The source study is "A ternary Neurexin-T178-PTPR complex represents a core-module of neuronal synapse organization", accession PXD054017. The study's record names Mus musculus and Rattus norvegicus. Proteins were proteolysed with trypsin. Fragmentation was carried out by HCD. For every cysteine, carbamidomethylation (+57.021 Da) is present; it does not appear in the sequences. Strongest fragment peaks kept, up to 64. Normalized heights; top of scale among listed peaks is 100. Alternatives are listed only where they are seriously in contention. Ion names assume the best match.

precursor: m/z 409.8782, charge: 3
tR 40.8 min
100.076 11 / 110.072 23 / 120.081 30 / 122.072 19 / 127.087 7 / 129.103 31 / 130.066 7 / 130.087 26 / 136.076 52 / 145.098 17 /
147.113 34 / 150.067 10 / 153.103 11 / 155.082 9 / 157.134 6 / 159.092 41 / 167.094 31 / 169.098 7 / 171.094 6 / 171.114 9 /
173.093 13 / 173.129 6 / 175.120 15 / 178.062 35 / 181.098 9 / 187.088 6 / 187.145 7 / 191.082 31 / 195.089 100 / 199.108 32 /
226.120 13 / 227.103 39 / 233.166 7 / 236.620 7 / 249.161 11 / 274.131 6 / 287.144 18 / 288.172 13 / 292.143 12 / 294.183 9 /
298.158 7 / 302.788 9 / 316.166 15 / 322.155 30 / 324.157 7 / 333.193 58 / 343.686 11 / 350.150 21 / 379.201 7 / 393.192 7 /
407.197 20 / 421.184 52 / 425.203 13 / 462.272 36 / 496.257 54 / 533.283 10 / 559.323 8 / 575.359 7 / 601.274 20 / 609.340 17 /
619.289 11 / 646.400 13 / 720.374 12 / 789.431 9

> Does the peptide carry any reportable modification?
No, nothing to report.

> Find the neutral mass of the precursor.
Neutral mass = 3 × (m/z − 1.00728) = 1226.613 Da.

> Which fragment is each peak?
147.113 -> y1 +K, 333.193 -> y2 +W, 496.257 -> y3 +Y, 609.340 -> y4 +I, 195.089 -> b2 +GH, 292.143 -> b3 +P, 421.184 -> b4 +E, 619.289 -> b6 +PT, 129.103 -> y1-H2O, 130.087 -> y1-NH3, 316.166 -> y2-NH3, 789.431 -> y6-H2O, 274.131 -> b3-H2O, 601.274 -> b6-H2O, 167.094 -> a2, 393.192 -> a4, 171.114 -> internal PT-CO, 181.098 -> internal PT-H2O, 199.108 -> internal PT, 227.103 -> internal PE, 322.155 -> internal YW-CO, 324.157 -> internal PEP, 350.150 -> internal YW, 425.203 -> internal PEPT, 110.072 -> immonium H, 136.076 -> immonium Y, 159.092 -> immonium W

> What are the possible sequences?
GHPEPTIYWK, confident

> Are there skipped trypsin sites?
The peptide contains none.

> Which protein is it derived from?
Roundabout homolog 2 (Robo2, Q7TPD3, Mus musculus), residues 159 to 168 (shared; other genes: 1).

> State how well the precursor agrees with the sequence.
m/z (calc) = 409.8767; error = +3.5 ppm.